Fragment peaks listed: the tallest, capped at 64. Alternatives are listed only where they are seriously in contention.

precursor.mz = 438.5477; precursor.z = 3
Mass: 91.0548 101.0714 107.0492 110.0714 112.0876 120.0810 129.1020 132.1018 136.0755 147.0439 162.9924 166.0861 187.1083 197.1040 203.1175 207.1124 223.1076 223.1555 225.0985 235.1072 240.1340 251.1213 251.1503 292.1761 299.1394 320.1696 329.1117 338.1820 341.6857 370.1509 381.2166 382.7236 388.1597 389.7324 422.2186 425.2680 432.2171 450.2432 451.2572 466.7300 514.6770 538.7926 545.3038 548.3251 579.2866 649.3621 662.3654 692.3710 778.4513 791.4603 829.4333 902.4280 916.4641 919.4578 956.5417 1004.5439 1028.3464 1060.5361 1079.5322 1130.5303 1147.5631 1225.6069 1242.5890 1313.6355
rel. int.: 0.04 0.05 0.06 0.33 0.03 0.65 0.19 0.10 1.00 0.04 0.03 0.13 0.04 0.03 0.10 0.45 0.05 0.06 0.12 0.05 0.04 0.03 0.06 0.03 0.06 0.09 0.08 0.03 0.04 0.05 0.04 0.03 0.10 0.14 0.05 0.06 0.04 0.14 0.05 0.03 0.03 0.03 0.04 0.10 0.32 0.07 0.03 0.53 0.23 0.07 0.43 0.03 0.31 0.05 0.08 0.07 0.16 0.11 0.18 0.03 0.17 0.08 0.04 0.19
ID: AYYSHLEGARF (0.99)
Calculated mass: 1312.6200 Da
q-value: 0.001
From protein: Nucleolar pre-ribosomal-associated protein 1 (URB1, O60287)
Residues: 1692-1702
Protein's organism: Homo sapiens
Neutral mass: 1312.621 Da
Order not fixed by the main ion series: G8-R10
Matched peaks: 136.0755 = Imm-Y, 120.0810 = Imm-F, 692.3710 = y6, 207.1124 = a2, 829.4333 = y7, 110.0714 = Imm-H, 579.2866 = y5, 916.4641 = y8, 1079.5322 = y9, 450.2432 = y4, 166.0861 = y1, 225.0985 = internal SH, 388.1597 = internal YSH, 320.1696 = internal SHL-H2O, 223.1555 = internal HL-CO, 251.1503 = internal HL, 235.1072 = b2, 370.1509 = internal YSH-H2O, 1242.5890 = y10, 338.1820 = internal SHL, 1130.5303 = b10-H2O, 112.0876 = Imm-R-NH3, 197.1040 = internal SH-CO

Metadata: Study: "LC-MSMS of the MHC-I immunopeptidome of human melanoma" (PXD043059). The analysed material came from Homo sapiens. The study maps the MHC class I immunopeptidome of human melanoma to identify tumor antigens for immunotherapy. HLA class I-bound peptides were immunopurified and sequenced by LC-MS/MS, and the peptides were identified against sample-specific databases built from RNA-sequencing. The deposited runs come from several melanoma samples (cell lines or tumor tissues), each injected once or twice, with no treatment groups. Conditions of this sample: extract: MHC class I immunoprecipitated peptides. Keep in mind that nobody digested this sample with a protease before measuring it. Instrument used: orbitrap.